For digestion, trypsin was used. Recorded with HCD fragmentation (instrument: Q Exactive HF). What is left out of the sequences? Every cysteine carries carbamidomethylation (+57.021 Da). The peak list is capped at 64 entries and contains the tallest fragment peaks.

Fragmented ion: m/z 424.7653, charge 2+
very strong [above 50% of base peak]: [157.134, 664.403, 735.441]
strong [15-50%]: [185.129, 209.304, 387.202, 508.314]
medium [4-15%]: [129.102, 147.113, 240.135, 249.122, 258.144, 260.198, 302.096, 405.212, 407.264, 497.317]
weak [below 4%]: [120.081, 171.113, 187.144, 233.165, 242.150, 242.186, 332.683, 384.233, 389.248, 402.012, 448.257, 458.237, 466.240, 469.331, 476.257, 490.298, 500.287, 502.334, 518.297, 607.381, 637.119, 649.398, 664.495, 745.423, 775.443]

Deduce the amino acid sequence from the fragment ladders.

The neutral mass is 847.516 Da for the 2+ precursor at m/z 424.7653.

Beginning at water plus a proton (19.018), read the y ions from the C-terminus:
y1 147.113: +128.095 = K
y2 260.198: +113.085 = L/I
y3 407.264: +147.066 = F
y4 508.314: +101.050 = T
y5 607.381: +99.067 = V
y6 664.403: +57.022 = G
y7 735.441: +71.038 = A
Taking the last y ion from MH+ leaves 113.08 = L/I

Here is the b series, read from the N-terminus and starting from a proton (1.007):
b2 185.129: +184.122 = possibly A + L/I
b3 242.150: +57.021 = G

Matched peptide: LAGVTFIK. Calculated mass: 847.517 Da. The ladders do not distinguish L from I.

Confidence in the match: 99%
Assignments:
664.403,y6
157.134,a2
735.441,y7
185.129,b2
508.314,y4
407.264,y3
260.198,y2
405.212,internal GVTF
147.113,y1
129.102,y1-H2O
258.144,internal GVT
240.135,internal GVT-H2O
249.122,internal TF
607.381,y5
490.298,y4-H2O
242.150,b3
120.081,F immonium
242.186,y2-H2O